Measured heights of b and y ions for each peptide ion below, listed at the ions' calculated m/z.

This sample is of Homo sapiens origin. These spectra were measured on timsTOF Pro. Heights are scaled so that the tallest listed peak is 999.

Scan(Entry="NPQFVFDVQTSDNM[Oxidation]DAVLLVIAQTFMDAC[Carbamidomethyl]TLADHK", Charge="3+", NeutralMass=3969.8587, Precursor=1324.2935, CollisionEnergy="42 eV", mz=np.array([705.313, 1240.105, 1297.127, 1398.156]), intensity=np.array([999, 605, 920, 894]), ion=["y12(2+)", "y22(2+)", "y23(2+)", "y25(2+)"])

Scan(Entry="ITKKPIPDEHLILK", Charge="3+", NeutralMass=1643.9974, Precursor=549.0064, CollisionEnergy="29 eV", mz=np.array([260.197, 312.216, 373.281, 471.329, 482.777, 511.798, 568.382, 580.327, 636.869, 651.893, 693.411, 752.466, 766.464, 867.493, 964.546, 1022.588, 1174.683, 1302.778]), intensity=np.array([115, 96, 250, 672, 999, 663, 701, 317, 836, 451, 577, 86, 279, 221, 413, 317, 106, 86]), ion=["y2", "y5(2+)", "y3", "b4", "y8(2+)", "b9(2+)", "b5", "b10(2+)", "b11(2+)", "y11(2+)", "b12(2+)", "y6", "y13(2+)", "y7", "y8", "b9", "y10", "y11"])

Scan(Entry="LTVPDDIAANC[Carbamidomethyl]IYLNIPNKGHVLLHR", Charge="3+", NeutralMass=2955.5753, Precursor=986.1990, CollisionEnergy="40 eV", mz=np.array([526.287, 585.846, 699.410, 754.398, 825.435, 896.472, 1031.062, 1066.581, 1102.099, 1273.668, 1322.195, 1323.210]), intensity=np.array([248, 999, 168, 261, 154, 288, 275, 416, 255, 208, 322, 416]), ion=["b5", "y10(2+)", "y12(2+)", "b7", "b8", "b9", "y17(2+)", "y18(2+)", "y19(2+)", "y22(2+)", "y23(2+)", "b24(2+)"])

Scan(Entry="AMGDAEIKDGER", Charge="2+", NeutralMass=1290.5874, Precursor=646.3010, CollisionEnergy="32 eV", mz=np.array([260.106, 604.305, 717.389, 917.469, 1089.517]), intensity=np.array([999, 173, 826, 480, 173]), ion=["b3", "y5", "y6", "y8", "y10"])

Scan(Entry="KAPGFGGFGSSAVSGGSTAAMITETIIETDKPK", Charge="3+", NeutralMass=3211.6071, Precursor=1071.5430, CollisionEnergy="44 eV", mz=np.array([372.261, 487.287, 501.282, 532.762, 587.322, 588.335, 637.846, 694.388, 795.426, 830.462, 847.910, 943.546, 969.973, 1044.594, 1064.516, 1110.575, 1135.542, 1274.684, 1307.638, 1313.147, 1356.673, 1387.768, 1451.691, 1589.845]), intensity=np.array([389, 765, 519, 856, 298, 610, 779, 999, 597, 156, 649, 272, 454, 688, 999, 467, 688, 130, 311, 506, 272, 234, 337, 311]), ion=["y3", "y4", "b5", "b12(2+)", "y10(2+)", "y5", "y11(2+)", "y12(2+)", "y14(2+)", "y7", "b20(2+)", "y8", "b22(2+)", "y9", "b12", "y22(2+)", "b25(2+)", "y11", "b15", "b28(2+)", "y28(2+)", "y12", "b17", "y14"])